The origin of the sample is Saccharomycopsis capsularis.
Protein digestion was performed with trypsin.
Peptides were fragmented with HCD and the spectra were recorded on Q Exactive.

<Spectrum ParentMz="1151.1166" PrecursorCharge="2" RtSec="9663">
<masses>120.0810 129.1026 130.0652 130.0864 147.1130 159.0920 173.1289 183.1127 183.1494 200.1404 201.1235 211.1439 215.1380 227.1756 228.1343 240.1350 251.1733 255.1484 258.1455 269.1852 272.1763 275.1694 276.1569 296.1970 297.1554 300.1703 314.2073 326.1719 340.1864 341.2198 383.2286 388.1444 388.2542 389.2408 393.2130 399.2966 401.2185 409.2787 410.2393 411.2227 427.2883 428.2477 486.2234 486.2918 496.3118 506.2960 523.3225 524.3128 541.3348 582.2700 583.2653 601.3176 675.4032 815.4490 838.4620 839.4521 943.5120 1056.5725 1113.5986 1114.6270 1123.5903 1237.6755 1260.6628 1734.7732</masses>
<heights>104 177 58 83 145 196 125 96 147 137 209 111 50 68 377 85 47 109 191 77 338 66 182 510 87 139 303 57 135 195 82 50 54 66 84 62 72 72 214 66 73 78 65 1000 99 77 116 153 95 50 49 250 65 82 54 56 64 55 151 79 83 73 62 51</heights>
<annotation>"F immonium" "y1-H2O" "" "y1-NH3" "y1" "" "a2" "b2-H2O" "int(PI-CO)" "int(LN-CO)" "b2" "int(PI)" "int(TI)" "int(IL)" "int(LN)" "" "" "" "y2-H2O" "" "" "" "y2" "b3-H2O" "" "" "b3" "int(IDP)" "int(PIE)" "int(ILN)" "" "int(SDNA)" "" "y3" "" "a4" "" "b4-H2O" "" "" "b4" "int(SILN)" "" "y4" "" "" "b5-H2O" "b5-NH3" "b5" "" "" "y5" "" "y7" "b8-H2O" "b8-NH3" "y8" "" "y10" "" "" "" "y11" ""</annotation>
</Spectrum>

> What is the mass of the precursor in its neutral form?
Mass (neutral) 2300.219 Da, computed as (m/z − 1.00728) × 2.

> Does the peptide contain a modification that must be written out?
No, there is none to report.

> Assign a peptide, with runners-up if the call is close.
LSILNLSDNAFGLQTIDPIEK
Match confidence: 0.99
Alternative assignments: none

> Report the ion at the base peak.
At m/z 486.2918: y4, corresponding to the last 4 residues (PIEK), charge 1+.

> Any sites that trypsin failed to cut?
Zero.

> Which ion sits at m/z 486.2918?
Assignment for m/z 486.2918: y4, i.e. the last 4 residues (PIEK), charge 1+.